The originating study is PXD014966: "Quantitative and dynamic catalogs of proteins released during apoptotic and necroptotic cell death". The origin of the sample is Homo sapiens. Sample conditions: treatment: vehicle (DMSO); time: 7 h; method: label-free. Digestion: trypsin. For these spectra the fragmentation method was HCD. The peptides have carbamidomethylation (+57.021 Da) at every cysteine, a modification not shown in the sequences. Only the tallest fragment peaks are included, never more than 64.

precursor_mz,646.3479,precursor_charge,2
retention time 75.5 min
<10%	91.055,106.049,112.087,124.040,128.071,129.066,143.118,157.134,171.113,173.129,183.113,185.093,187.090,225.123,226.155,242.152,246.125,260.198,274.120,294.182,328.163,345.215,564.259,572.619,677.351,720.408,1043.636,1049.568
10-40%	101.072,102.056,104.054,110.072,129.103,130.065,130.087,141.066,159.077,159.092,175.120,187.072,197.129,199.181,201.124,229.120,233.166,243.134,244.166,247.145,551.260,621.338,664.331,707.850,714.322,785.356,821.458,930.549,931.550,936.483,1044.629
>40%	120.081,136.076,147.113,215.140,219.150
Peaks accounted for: 147.11 -> y_1 +K; 294.18 -> y_2 +F; 621.34 -> y_5 +NNV; 720.41 -> y_6 +V; 821.46 -> y_7 +T; 936.48 -> y_8 +D; 1049.57 -> y_9 +L; 243.13 -> b_2 +EL; 129.10 -> y_1-18; 130.09 -> y_1-17; 225.12 -> b_2-18; 102.06 -> a_1; 215.14 -> a_2; 328.16 -> int. VNN; 120.08 -> imm. F
Candidate: ELLDTVNNVFK
Chance of being right: 99%
Intensity explained: 33%; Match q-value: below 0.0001; Precursor neutral mass: 1290.681 Da; Order taken from the database: E1-L2, N7-V9
Another precursor seems to contribute: AHDGGIYAISWSPDSTHLLSASGDK (4+), giving 551.26 -> b_6; 677.35 -> y_7; 714.32 -> b_7; 785.36 -> b_8